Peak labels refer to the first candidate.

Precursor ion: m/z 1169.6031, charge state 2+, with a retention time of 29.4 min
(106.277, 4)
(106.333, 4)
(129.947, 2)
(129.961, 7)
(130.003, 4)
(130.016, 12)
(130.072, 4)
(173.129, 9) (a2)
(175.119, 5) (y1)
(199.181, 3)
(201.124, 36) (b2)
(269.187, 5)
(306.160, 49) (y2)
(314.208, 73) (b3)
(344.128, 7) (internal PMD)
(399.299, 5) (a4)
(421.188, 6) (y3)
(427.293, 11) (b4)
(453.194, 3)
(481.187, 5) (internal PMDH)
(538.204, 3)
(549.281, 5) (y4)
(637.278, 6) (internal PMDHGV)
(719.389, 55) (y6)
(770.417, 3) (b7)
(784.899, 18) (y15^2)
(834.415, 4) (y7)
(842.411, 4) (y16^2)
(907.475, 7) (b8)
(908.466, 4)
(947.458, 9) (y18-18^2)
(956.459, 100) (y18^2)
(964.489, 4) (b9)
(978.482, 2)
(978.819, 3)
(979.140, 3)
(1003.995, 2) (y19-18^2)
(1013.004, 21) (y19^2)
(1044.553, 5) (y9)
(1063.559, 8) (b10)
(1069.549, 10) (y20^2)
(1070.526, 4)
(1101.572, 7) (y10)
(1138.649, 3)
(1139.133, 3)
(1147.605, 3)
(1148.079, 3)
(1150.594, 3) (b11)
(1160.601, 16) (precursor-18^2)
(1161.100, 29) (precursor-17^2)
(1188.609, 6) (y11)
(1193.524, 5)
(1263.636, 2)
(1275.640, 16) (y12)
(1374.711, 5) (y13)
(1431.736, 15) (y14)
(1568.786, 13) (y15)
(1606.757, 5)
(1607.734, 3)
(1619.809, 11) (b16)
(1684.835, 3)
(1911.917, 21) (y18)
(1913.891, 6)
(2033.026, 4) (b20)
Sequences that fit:
  TVIIPMDHGVSSGPLDGIKDMR	50%
  TVIIPMDHGVSSGPLDGLKDMR	50%
Precursor neutral mass: 2337.192 Da

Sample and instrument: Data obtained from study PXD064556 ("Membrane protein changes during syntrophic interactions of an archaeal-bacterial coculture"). The study's record names Nitratidesulfovibrio vulgaris str. Hildenborough and Methanococcus maripaludis S2. Conditions of this sample: treatment: monoculture; material: whole cells; medium: CCMA medium, anaerobic, 37 °C; time: stationary phase. Protease for the digest: trypsin. Spectra from Orbitrap Exploris 480, fragmentation method HCD.